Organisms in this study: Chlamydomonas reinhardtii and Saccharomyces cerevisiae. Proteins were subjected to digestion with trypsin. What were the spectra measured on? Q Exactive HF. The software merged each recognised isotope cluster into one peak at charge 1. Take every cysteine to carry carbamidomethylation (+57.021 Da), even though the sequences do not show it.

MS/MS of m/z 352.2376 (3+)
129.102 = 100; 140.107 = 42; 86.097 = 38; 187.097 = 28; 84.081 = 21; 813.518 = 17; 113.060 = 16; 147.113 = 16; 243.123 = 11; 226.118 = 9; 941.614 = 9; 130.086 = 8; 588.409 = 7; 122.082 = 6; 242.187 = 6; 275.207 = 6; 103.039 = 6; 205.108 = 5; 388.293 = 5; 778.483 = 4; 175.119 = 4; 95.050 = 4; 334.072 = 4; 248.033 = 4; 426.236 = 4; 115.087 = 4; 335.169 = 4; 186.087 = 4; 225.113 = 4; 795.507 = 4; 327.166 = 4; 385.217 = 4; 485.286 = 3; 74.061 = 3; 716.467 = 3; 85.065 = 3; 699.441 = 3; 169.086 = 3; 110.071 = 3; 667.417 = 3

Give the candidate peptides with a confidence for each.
{"IKPQTVIKK": 0.99}

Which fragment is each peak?
74.06 (y1++), 84.08 (imm(K-NH3)), 86.10 (imm(L/I)), 129.10 (y1-H2O), 130.09 (y1-NH3), 147.11 (y1), 242.19 (b2), 275.21 (y2), 327.17 (int(PQT)), 388.29 (y3), 426.24 (int(PQTV)), 588.41 (y5), 667.42 (b6), 699.44 (y6-NH3), 716.47 (y6), 795.51 (y7-H2O), 813.52 (y7), 941.61 (y8)

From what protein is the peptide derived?
Acetolactate synthase catalytic subunit, mitochondrial (ILV2, P07342, Saccharomyces cerevisiae), residues 471 to 479.

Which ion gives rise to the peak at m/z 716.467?
The ion at m/z 716.467 is y6, corresponding to the last 6 residues (QTVIKK), charge 1+.